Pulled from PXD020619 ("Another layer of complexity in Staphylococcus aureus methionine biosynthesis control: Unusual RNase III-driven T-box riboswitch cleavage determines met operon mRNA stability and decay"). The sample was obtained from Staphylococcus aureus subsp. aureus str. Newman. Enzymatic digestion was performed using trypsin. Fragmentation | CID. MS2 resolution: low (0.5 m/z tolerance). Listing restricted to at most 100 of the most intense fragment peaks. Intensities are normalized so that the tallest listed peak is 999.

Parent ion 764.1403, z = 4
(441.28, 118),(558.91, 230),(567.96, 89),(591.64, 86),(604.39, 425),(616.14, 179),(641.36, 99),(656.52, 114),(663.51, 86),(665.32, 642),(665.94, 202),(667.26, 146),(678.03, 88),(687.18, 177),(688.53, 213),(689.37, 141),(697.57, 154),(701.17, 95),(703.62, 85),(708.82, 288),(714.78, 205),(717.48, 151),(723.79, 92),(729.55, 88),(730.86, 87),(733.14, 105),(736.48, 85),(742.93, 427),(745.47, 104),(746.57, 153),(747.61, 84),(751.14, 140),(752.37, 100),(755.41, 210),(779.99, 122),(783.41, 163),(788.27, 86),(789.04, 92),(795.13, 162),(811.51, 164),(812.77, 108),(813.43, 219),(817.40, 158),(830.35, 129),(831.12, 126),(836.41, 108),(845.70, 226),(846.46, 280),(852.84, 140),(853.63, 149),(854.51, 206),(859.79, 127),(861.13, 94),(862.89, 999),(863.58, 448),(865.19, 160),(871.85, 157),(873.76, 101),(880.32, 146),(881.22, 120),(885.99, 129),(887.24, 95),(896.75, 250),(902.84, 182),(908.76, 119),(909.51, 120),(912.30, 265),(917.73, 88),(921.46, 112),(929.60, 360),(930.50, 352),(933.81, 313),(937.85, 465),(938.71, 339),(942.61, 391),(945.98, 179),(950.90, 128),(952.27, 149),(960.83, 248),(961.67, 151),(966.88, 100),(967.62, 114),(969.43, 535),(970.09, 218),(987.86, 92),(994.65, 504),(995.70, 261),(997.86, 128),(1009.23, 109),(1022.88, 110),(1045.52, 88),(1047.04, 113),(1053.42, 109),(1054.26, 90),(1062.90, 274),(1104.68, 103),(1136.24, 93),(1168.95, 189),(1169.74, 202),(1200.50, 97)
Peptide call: R(+10.01)PDYIGAFWNVVNWEK(+8.01)VDELYNATK(+8.01) 99%
PTMs: a heavy SILAC label on R1, a heavy SILAC label on K16 and a heavy SILAC label on K25; Chemical formula: C123[13C]18H203N27[15N]8O40; Calculated monoisotopic mass: 3052.5293 Da; Precursor mass error: +0.9 ppm; Matched intensity: 25%; From protein: Superoxide dismutase [Mn/Fe] 1 (sodA, P0A0J1); Location: 175-199; Order not fixed by the main ion series: R1-A7, F8-W9, N10-V11, N13-W14, K16-V17, N22-A23, T24-K25
Interpreted peaks: 441.28 is y4+ | 604.39 is y5+ | 665.32 is b11++ or b16+++ | 717.48 is y6+ | 783.41 is b7+ | 813.43 is y13++ | 846.46 is y7+ | 862.89 is y14++ | 865.19 is b14++ | 929.60 is b15++ | 933.81 is b23+++ | 969.43 is y16++ | 1047.04 is b17++ | 1104.68 is b18++ | 1136.24 is y18++